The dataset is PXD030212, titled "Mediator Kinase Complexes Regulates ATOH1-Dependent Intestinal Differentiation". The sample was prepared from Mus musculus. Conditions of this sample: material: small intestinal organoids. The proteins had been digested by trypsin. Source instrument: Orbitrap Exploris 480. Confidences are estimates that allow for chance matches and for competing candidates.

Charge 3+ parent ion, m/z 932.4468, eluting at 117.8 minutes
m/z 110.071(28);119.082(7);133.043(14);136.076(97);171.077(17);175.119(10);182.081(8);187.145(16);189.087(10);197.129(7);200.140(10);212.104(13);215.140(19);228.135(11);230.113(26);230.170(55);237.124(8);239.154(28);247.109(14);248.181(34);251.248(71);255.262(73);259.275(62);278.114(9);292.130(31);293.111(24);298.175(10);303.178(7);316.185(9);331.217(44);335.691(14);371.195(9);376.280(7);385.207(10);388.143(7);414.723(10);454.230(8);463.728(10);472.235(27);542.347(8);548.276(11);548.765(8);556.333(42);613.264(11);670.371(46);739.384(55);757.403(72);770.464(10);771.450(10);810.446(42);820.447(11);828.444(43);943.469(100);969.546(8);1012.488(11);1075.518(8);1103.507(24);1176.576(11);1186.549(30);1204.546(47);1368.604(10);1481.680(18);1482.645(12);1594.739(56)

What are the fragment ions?
182.081  y1
331.217  b1
556.333  b3
670.371  b4
757.403  b5
828.444  b6
943.469  b7
1103.507  b8
1204.546  b9
1594.739  b12
292.130  y2-H2O
293.111  y2-NH3
739.384  b5-H2O
1186.549  b9-H2O
171.077  int. ST-H2O
187.145  int. TL-CO
189.087  int. ST
197.129  int. TL-H2O
200.140  int. NL-CO
212.104  int. TQ-H2O
215.140  int. TL
228.135  int. NL
230.113  int. TQ
278.114  int. YN
298.175  int. TLT-H2O
316.185  int. TLT
133.043  imm(C(cam))
136.076  imm(Y)
230.170  intact tag

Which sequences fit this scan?
[+229.1629]-TPQNSADC[+57.0215]TYNLSSTLTLTSTQY
Confidence: secure

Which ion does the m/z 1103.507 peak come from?
The identity of the m/z 1103.507 peak is b8: the first 8 residues (TPQNSADC), charge 1+.